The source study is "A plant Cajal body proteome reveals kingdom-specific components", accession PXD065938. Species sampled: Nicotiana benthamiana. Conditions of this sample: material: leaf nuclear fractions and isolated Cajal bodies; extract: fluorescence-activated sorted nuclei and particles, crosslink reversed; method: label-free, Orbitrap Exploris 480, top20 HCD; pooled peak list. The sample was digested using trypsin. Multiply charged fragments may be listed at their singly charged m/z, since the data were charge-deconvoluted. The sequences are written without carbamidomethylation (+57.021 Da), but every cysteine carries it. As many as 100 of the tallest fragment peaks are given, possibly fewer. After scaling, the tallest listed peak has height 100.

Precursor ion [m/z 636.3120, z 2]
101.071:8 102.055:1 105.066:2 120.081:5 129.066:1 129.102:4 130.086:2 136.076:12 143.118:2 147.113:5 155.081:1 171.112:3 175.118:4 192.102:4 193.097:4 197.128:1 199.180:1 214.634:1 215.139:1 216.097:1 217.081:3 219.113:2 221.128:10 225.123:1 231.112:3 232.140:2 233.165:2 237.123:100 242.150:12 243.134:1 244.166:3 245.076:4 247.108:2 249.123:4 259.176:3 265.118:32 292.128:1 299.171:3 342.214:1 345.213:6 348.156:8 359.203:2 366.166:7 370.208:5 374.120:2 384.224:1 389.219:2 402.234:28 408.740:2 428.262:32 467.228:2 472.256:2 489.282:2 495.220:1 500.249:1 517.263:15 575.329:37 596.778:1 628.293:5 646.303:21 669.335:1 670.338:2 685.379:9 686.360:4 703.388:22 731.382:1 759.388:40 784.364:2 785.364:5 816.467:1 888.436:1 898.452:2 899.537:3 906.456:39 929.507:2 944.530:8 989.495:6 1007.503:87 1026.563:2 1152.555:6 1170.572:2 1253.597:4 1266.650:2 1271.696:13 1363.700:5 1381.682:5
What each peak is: 102.06 is immonium E, 120.08 is immonium F, 129.10 is y1-H2O, 130.09 is y1-NH3, 136.08 is immonium Y, 147.11 is y1, 155.08 is int GP, 215.14 is int LE-CO, 217.08 is int ED-CO, 221.13 is int TF-CO, 225.12 is int LE-H2O, 231.11 is int TF-H2O, 237.12 is a2, 243.13 is int LE, 245.08 is int ED, 247.11 is b2-H2O, 249.12 is int TF, 265.12 is b2, 345.21 is y3, 348.16 is b3-H2O, 366.17 is b3, 384.22 is y4-H2O, 402.23 is y4, 495.22 is b4-H2O, 517.26 is y5, 628.29 is y6-H2O, 646.30 is y6, 759.39 is y7, 906.46 is y8, 989.50 is y9-H2O, 1007.50 is y9, 1152.56 is y10-H2O, 1170.57 is y10
Peptide: TYTFLEDGPTK
Certainty: 99%
Other possibilities: n/a
Modifications: none; Elemental formula: C58H86N12O20; Intensity explained: 65%; Precursor neutral mass: 1270.609 Da